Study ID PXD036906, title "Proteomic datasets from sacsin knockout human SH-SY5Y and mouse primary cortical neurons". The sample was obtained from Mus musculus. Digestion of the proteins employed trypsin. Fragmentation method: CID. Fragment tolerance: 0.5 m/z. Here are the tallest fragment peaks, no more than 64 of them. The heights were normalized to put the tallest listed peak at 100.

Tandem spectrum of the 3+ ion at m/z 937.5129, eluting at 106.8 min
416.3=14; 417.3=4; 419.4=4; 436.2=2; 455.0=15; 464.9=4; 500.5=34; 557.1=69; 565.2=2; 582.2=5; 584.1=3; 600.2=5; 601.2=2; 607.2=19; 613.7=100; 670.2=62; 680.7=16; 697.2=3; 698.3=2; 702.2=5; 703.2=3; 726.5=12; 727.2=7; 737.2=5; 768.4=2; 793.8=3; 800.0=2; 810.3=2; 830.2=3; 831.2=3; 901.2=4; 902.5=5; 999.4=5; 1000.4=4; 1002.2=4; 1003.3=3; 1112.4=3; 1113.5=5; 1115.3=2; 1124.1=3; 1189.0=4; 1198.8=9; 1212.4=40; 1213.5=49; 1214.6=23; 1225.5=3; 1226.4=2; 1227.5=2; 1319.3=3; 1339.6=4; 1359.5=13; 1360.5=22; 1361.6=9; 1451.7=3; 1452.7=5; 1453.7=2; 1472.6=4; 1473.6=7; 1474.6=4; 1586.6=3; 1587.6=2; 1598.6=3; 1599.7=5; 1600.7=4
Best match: (+229.16)-SVPSPAC(+57.02)ALLLLFPLTAQHENFR (confidence 0.99)
Mods: a TMT 6/10/11-plex tag on the N-terminus and carbamidomethylation on C7; Elemental formula: C126[13C]4H205N32[15N]O34S; Calculated mass: 2809.5152 Da; Precursor error: +0.6 ppm; Observed mass: 2809.517 Da; Cleavage: one end was not made by the enzyme; Stretches of unproven order: S1-S4, C7-A8, N21-R23
Annotated peaks: 613.7 b10^2, 670.2 b11^2, 1212.4 y10, 607.2 y10^2, 680.7 y11^2, 1359.5 y11, 726.5 b12^2, 999.4 b8, 582.2 b4-H2O, 600.2 b4, 702.2 y5, 1472.6 y12, 1189.0 y21-H2O^2, 901.2 y7, 1000.4 b8 iso1, 1002.2 y8, 830.2 y6, 697.2 b5, 1112.4 b9, 1225.5 b10, 1451.7 b12, 1226.4 b10 iso1, 565.2 y4, 768.4 b6, 800.0 b13^2, 601.2 b4 iso1, 436.2 y3, 1115.3 y9